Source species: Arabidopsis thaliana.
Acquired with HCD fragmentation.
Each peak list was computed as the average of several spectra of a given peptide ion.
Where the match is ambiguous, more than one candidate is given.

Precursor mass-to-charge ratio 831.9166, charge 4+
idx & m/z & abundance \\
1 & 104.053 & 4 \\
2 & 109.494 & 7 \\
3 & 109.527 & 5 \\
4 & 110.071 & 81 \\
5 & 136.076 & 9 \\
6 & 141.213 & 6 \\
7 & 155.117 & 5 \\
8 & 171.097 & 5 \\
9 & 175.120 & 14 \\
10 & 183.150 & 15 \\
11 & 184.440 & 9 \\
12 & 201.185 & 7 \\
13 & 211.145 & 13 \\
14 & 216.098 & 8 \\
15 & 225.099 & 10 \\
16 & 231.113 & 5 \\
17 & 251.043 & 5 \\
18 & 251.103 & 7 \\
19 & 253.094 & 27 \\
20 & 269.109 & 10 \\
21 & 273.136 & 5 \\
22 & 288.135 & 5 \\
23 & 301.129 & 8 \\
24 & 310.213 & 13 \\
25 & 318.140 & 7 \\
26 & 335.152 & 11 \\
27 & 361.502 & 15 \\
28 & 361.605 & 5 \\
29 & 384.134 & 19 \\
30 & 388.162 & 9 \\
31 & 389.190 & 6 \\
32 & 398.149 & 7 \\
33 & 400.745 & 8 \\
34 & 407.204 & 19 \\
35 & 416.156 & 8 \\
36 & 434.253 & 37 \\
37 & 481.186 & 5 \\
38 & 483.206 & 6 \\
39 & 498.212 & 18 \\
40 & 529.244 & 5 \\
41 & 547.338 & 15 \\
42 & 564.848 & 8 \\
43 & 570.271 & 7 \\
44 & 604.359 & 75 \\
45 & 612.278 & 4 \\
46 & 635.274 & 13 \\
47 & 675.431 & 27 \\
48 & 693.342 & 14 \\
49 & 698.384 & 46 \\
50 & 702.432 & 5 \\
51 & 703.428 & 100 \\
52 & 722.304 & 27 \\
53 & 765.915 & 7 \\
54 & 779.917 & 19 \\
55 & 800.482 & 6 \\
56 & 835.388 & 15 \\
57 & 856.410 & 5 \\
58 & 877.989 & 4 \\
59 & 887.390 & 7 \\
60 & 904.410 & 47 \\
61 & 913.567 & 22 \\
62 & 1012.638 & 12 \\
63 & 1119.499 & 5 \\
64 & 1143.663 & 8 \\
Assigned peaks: 175.120 [y1], 335.152 [y2], 498.212 [y3], 635.274 [y4], 318.140 [y4²⁺], 722.304 [y5], 835.388 [y6], 877.989 [b13²⁺], 481.186 [y3-NH3], 904.410 [y7-H2O], 1119.499 [y9-H2O], 216.098 [int. TGG], 310.213 [int. VPI], 384.134 [int. MHD], 388.162 [int. SHY], 416.156 [int. HDY], 483.206 [int. VMHD], 529.244 [int. HDYL], 693.342 [int. PIVMHD], 104.053 [immonium M], 110.071 [immonium H], 136.076 [immonium Y]
Match: (+304.21)-E(-18.01)LGVPIVMHDYLTGGFTANTSLSHYC(+57.02)R
How sure: 90%
Chemical formula: C141[13C]7H226N39[15N]O43S2
Calculated monoisotopic mass: 3323.6374 Da
Matched intensity: 36%
Source protein: Ribulose bisphosphate carboxylase large chain (rbcL, O03042)
Residues: 259-285